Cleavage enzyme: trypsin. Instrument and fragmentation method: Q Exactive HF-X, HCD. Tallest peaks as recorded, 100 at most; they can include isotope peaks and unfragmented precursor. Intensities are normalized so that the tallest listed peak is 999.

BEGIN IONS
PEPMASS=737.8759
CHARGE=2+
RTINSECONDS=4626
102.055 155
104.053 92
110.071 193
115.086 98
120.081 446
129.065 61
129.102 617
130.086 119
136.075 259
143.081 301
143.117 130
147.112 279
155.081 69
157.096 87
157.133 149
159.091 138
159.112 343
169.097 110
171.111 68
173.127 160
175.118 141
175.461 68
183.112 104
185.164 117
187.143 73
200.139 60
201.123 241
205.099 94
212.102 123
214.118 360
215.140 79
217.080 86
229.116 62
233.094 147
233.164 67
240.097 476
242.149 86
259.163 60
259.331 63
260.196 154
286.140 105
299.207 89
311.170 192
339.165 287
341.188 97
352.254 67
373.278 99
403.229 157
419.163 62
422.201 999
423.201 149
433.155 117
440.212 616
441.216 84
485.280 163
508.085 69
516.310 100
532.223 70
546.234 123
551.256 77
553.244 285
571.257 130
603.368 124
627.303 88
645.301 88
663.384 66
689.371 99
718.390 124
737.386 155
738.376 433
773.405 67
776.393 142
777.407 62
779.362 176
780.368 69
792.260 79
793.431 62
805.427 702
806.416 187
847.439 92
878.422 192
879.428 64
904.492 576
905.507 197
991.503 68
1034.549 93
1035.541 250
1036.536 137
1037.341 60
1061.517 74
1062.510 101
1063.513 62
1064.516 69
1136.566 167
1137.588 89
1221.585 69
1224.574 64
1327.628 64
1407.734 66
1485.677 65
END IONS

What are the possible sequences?
#1 (-17.03)-QQVTMVSDTEILK	high, 99%

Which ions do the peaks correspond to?
- y1, 147.11
- y2, 260.20
- y3, 373.28
- y5, 603.37
- y6, 718.39
- y7, 805.43
- y8, 904.49
- y9, 1035.54
- b2, 240.10
- b3, 339.17
- b4, 440.21
- b5, 571.26
- y1-H2O, 129.10
- y1-NH3, 130.09
- b4-H2O, 422.20
- b5-H2O, 553.24
- a2, 212.10
- a3, 311.17
- int SDTE, 433.16
- imm(E), 102.06
- imm(M), 104.05
- b4-H2O+i, 423.20
- b4+i, 441.22
- y9+i, 1036.54

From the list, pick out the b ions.
b2, b3, b4 and b5.